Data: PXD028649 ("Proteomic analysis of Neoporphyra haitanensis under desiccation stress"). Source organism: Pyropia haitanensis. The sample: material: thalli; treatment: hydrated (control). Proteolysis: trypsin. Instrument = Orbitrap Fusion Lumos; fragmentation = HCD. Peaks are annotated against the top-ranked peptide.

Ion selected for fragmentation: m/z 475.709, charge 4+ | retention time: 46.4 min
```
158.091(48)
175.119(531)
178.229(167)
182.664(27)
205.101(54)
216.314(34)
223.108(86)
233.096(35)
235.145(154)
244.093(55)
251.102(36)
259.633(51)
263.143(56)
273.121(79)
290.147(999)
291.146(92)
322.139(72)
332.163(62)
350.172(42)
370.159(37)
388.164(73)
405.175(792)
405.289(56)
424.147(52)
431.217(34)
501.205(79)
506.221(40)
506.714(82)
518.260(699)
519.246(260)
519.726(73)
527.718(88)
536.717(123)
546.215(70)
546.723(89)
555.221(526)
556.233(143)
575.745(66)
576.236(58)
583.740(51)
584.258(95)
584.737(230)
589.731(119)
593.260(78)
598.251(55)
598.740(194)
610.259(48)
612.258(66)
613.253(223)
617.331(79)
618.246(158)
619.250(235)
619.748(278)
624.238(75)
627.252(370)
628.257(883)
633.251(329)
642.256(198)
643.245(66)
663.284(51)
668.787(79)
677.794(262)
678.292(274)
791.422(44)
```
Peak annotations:
158.091 → y(1)-NH3
175.119 → y(1)
223.108 → internal SY-CO
235.145 → a(2)
251.102 → internal SY
259.633 → y(4)++
263.143 → b(2)
273.121 → y(2)-NH3
290.147 → y(2)
322.139 → internal SYA
332.163 → b(3)-H2O
350.172 → b(3)
405.175 → y(3)
501.205 → y(9)++
518.260 → y(4)
527.718 → y(10)-H2O++
536.717 → y(10)++
584.258 → y(11)-H2O++
593.260 → y(11)++
617.331 → y(5)
Match: YVSYAMIAGDSSVLDDR plus a calcium ion in place of two protons (+37.947 Da), site not determined
P(correct): 0.90
Precursor neutral mass: 1898.807 Da